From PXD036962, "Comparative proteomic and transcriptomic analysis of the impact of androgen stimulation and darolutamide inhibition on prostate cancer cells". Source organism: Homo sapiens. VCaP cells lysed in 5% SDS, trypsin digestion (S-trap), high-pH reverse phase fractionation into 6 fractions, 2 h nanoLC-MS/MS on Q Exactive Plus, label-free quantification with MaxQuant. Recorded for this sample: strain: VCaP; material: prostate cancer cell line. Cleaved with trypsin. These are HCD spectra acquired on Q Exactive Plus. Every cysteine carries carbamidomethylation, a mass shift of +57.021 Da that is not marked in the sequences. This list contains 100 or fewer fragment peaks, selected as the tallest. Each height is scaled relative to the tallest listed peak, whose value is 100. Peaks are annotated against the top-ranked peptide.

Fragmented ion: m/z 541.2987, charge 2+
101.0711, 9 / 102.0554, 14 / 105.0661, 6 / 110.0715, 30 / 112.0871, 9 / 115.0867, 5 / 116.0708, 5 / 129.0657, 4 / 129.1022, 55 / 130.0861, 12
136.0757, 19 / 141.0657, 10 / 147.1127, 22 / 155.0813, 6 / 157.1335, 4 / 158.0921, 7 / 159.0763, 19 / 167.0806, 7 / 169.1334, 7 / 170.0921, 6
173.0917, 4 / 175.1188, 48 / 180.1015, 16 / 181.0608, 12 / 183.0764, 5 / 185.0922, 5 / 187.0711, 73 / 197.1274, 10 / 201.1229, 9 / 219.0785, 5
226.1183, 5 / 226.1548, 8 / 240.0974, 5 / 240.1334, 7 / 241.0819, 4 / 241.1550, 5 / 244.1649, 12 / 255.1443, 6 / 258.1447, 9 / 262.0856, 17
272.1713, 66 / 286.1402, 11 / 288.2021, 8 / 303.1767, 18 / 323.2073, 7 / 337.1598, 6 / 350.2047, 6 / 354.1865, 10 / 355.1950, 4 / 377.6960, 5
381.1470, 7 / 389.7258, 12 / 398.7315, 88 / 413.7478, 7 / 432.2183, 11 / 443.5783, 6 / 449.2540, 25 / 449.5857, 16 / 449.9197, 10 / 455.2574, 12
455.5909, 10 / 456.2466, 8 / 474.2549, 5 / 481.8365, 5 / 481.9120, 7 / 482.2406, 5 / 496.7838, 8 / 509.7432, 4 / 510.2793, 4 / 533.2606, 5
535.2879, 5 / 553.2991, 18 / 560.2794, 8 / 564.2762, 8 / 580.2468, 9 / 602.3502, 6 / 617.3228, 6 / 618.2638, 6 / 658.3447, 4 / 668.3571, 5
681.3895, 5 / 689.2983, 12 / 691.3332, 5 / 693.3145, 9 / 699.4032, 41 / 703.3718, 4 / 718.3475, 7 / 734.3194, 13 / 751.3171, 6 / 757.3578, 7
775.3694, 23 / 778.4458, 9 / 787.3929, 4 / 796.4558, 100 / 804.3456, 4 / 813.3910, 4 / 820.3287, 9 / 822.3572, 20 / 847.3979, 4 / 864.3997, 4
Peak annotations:
- y1+ +K, 147.11
- y2+ +P, 244.16
- y4+ +ET, 474.25
- y5+ +K, 602.35
- y6+ +P, 699.40
- y6++, 350.20
- y7+ +P, 796.46
- y7++, 398.73
- b2+ +GE, 187.07
- b3+ +V, 286.14
- y1-H2O+, 129.10
- y1-NH3+, 130.09
- y2-H2O+, 226.15
- y4-H2O+, 456.25
- y6-H2O+, 681.39
- y7-H2O+, 778.45
- y7-H2O++, 389.73
- a2+, 159.08
- a3+, 258.14
- PPK internal, 323.21
- PKE internal, 355.20
- PPKET internal, 553.30
- immonium E, 102.06
Plausible peptides:
* GEVPPKETPK 99%
Chemical formula: C48H80N12O16
Error: +1.2 ppm
Cleavages seen: 7 of 9
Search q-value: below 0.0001
Protein match: MARCKS-related protein (MARCKSL1, P49006)
Taxon: Homo sapiens
Measured neutral mass: 1080.583 Da
Order taken from the database: G1-E2, E7-T8
Probably co-isolated: AQHQDPGLGGTQEGAR (3+, m/z 541.26): y1+ 175.12, y3+ 303.18, b3+ 337.16, y4+ 432.22, y5+ 560.28, b5+ 580.25, y7+ 718.35, b7+ 734.32, y8+ 775.37